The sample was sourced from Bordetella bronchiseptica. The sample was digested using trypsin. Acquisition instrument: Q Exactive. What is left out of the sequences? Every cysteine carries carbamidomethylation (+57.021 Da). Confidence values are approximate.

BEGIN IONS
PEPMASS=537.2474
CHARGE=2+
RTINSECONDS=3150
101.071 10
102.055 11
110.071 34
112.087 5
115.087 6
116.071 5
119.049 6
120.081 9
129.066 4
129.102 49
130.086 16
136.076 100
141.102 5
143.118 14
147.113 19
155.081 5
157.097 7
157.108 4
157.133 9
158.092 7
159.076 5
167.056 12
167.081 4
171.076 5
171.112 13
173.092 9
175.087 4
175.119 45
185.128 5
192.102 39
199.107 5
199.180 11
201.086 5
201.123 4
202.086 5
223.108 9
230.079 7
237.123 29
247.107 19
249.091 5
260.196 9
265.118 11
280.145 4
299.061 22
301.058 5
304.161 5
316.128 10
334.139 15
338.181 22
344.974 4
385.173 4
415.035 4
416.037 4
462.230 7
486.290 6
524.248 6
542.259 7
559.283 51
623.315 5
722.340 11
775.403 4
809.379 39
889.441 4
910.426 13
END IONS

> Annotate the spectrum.
175.119 -> y1+; 462.230 -> y4+; 559.283 -> y5+; 280.145 -> y5++; 722.340 -> y6+; 809.379 -> y7+; 910.426 -> y8+; 265.118 -> b2+; 157.108 -> y1-H2O+; 158.092 -> y1-NH3+; 223.108 -> y4-NH3++; 542.259 -> y5-NH3+; 247.107 -> b2-H2O+; 334.139 -> b3-H2O+; 237.123 -> a2+; 155.081 -> int(TA-H2O); 171.112 -> int(PT-CO); 173.092 -> int(TA); 199.107 -> int(PT); 385.173 -> int(PTAD); 112.087 -> Imm-R-NH3; 136.076 -> Imm-Y

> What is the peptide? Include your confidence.
1. YTSYPTADR, probability 0.99

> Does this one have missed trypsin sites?
There are none.

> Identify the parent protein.
Coproporphyrinogen-III oxidase (hemN, A0ABR4RCJ9), residues 52 to 60.

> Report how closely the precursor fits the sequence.
We calculate m/z 537.2485, so the error is -2.1 ppm.

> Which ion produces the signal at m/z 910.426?
The ion observed at m/z 910.426 is y8+. It represents the last 8 residues (TSYPTADR), charge 1+.